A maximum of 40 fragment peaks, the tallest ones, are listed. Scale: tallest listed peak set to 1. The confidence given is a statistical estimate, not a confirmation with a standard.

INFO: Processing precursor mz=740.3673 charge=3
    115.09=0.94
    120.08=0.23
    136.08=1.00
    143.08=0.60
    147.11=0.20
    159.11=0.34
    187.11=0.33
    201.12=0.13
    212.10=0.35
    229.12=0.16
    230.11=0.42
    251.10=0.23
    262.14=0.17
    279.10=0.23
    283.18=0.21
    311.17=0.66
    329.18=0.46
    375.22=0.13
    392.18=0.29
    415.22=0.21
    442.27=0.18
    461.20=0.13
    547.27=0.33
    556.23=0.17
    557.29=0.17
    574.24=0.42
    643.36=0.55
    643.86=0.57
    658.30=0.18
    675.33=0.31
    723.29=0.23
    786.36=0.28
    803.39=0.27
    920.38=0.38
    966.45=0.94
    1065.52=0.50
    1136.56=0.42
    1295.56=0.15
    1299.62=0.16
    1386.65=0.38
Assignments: 147.11 -> y1 +K | 262.14 -> y2 +D | 375.22 -> y3 +L | 547.27 -> y5 +GD | 675.33 -> y6 +Q | 803.39 -> y7 +Q | 966.45 -> y8 +Y | 1065.52 -> y9 +V | 1136.56 -> y10 +A | 1299.62 -> y11 +Y | 1386.65 -> y12 +S | 143.08 -> b1 +(carb)-V | 230.11 -> b2 +S | 329.18 -> b3 +V | 442.27 -> b4 +L | 557.29 -> b5 +D | 658.30 -> y6-NH3 | 786.36 -> y7-NH3 | 212.10 -> b2-H2O | 311.17 -> b3-H2O | 115.09 -> a1 | 159.11 -> int SV-CO | 187.11 -> int SV | 201.12 -> int LS | 229.12 -> int LD | 251.10 -> int SY | 279.10 -> int DY | 392.18 -> int LDY | 415.22 -> int SVLD | 136.08 -> Y immonium
ID: (carb)-VSVLDYLSYAVYQQGDLDK
Reliability: 99%
Not ruled out: none in contention
Calculated mass: 2218.0794 Da
Matched intensity: 78%
Source protein: Prolyl 4-hydroxylase subunit alpha-1 (P4HA1, P13674)
Location: 205-223
Organism: Homo sapiens
Observed mass: 2218.080 Da

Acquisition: Sample: Homo sapiens. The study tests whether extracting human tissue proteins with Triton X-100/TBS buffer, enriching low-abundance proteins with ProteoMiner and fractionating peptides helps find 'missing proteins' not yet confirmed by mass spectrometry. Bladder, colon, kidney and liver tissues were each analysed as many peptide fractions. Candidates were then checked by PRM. The proteins had been digested by trypsin. The fragmentation method was HCD.